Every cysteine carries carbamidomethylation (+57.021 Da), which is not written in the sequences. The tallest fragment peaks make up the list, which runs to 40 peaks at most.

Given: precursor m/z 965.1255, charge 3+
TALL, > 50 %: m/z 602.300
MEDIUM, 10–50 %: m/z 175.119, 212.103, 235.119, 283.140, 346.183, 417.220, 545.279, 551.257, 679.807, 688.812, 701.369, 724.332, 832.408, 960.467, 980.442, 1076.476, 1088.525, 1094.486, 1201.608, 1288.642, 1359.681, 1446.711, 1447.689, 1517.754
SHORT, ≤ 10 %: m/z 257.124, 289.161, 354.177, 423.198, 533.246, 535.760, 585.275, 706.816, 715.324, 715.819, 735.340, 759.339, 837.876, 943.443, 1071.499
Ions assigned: 175.12: y1; 289.16: y2; 346.18: y3; 417.22: y4; 545.28: y5; 602.30: y6; 701.37: y7; 832.41: y8; 960.47: y9; 1088.53: y10; 1201.61: y11; 1288.64: y12; 1359.68: y13; 1446.71: y14; 1517.75: y15; 235.12: b2; 551.26: b6; 735.34: b8; 980.44: b11; 1094.49: b12; 688.81: b15^2+; 724.33: b16^2+; 585.28: y6-17; 943.44: y9-17; 1071.50: y10-17; 533.25: b6-18; 1076.48: b12-18; 679.81: b15-18^2+; 715.32: b16-18^2+; 715.82: b16-17^2+; 759.34: b17-17^2+; 837.88: b19-18^2+; 212.10: internal-NP; 257.12: internal-QQ; 283.14: internal-PNA; 354.18: internal-PNAA
Sequence: HPGASTPSSGTNPNAASASLQQMVGQAGNR
Match confidence: 99%
Mods: none | Chemical formula: C116H189N41O44S | Calculated mass: 2892.3533 Da | Mass error: +0.5 ppm | Share of listed intensity explained: 96% | Cleavages seen: 20 of 29 | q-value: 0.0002 | Protein: protein-serine/threonine phosphatase (A0A0F7SQX9) | Residues: 336-365 | Protein's organism: Phaffia rhodozyma | Observed mass: 2892.355 Da | Residues the ladder does not order: H1-P2, G3-T6, P7-S8, S9-T11, P13-A15

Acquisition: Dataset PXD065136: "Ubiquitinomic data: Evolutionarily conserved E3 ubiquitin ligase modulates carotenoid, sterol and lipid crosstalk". Derived from Phaffia rhodozyma. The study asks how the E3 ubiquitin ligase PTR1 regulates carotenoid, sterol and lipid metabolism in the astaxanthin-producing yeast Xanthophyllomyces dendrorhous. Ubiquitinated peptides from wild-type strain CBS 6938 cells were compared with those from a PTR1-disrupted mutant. Experimental condition: strain: CBS 6938; material: cells; time: 12 h culture; extract: K-ε-GG ubiquitin remnant peptide enrichment. Protease used: trypsin. Instrument = Q Exactive HF-X; fragmentation = HCD.